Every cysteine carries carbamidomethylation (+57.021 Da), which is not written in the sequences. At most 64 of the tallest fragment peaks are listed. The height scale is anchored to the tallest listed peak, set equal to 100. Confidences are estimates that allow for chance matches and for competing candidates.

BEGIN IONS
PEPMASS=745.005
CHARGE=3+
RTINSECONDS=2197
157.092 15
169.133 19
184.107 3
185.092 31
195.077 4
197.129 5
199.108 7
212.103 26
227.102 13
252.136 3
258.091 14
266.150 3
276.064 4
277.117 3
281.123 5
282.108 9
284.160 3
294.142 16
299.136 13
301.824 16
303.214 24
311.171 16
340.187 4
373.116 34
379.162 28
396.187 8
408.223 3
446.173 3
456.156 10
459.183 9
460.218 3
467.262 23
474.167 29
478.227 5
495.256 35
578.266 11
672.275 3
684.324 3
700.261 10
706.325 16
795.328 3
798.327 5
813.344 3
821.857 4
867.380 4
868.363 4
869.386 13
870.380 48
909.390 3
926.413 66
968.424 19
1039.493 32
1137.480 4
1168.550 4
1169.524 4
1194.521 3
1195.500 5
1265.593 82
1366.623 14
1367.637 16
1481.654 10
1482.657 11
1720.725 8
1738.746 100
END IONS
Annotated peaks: 303.214 y2 +RK, 578.266 y4 +CD, 706.325 y5 +Q, 869.386 y6 +Y, 926.413 y7 +G, 1039.493 y8 +L, 1168.550 y9 +E, 1265.593 y10 +P, 1366.623 y11 +T, 1481.654 y12 +D, 1738.746 y14 +PC, 185.092 b2 +SP, 299.136 b3 +N, 396.187 b4 +P, 495.256 b5 +V, 867.380 b8 +PCD, 968.424 b9 +T, 1194.521 b11 +PE, 909.390 y7-NH3, 1720.725 y14-H2O, 281.123 b3-H2O, 282.108 b3-NH3, 379.162 b4-NH3, 478.227 b5-NH3, 467.262 a5, 169.133 int. PV-CO, 184.107 int. PN-CO, 197.129 int. PV, 199.108 int. TP, 212.103 int. PN, 227.102 int. PE, 258.091 int. PC, 276.064 int. CD, 311.171 int. NPV, 340.187 int. PEL, 373.116 int. PCD, 408.223 int. PNPV, 474.167 int. PCDT, 700.261 int. PCDTPE, 1367.637 y11 isotope, 1482.657 y12 isotope
Likeliest peptide: SPNPVPCDTPELGYQCDRK
How sure: very high
PTMs: only the fixed ones | Calculated mass: 2231.9940 Da | Intensity explained: 82% | Bond coverage: 14 of 18 | From protein: 3-phytase (SMACR_00997, A0A8S8ZJ10) | Location: 119-137 | Neutral mass: 2231.993 Da | Peptide ends: one end was not made by the enzyme | Order taken from the database: S1-P2, P6-C7, C16-D17, R18-K19

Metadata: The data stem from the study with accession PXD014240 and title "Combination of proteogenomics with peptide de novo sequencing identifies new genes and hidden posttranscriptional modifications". Organism: Sordaria macrospora. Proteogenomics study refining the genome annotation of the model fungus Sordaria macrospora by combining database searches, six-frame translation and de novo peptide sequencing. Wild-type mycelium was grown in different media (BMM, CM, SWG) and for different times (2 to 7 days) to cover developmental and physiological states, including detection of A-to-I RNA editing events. Recorded for this sample: strain: R19027 (wild type); genotype: wild type; genome: PRJNA391581; material: mycelium; time: 7 days; medium: BMM liquid medium; method: trypsin digestion, pH 8. Protease for the digest: trypsin.